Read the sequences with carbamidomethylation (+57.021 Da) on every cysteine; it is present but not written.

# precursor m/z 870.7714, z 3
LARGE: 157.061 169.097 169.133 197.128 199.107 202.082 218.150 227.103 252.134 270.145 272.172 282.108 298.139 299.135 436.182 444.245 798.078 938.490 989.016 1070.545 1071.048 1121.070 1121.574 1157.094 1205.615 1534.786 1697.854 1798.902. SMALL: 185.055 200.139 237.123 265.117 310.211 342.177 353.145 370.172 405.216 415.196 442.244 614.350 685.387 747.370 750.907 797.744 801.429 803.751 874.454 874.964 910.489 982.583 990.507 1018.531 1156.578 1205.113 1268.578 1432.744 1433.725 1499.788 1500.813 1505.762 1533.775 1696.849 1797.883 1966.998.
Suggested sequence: SNPATYTGAFTPIRDWFAGLPEAK
How sure: 0.99
Modifications: none
Monoisotopic mass: 2609.2914 Da
Explained intensity: 72%
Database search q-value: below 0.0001
From protein: UvrABC system protein A (uvrA, Q5LRB1)
Organism: Ruegeria pomeroyi
Observed mass: 2609.292 Da
Residues the ladder does not order: S1-N2, G8-A9, F10-T11, P12-D15, W16-F17, G19-L20, P21-E22, A23-K24
Fragment matches: y4 444.245 | y2 218.150 | b2 202.082 | y20++ isotope 1121.574 | internal PA 169.097 | internal PAT 270.145 | y18++ 989.016 | y19++ isotope 1071.048 | y17++ 938.490 | y20++ 1121.070 | internal PE 227.103 | internal PAT-H2O 252.134 | internal PEA 298.139 | y19++ 1070.545 | y22++ isotope 1205.615 | b3 299.135 | internal TP 199.107 | b3-NH3 282.108 | b4 370.172 | b4-NH3 353.145 | y13 1499.788 | y7 685.387 | y6 614.350 | y15++ isotope 874.964 | b2-NH3 185.055 | y22++ 1205.113 | y21++ 1156.578 | internal TY-CO 237.123 | y22+++ 803.751 | y15++ 874.454 | y2-H2O 200.139 | y9 1018.531 | internal TY 265.117 | a4 342.177

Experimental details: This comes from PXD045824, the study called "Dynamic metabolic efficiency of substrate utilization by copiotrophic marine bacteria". Organisms in this study: Alteromonas macleodii and Ruegeria pomeroyi DSS-3. The sample: strain: DSS-3; material: cells; medium: acetate. Proteins were proteolysed with trypsin. Data acquired on Orbitrap Fusion.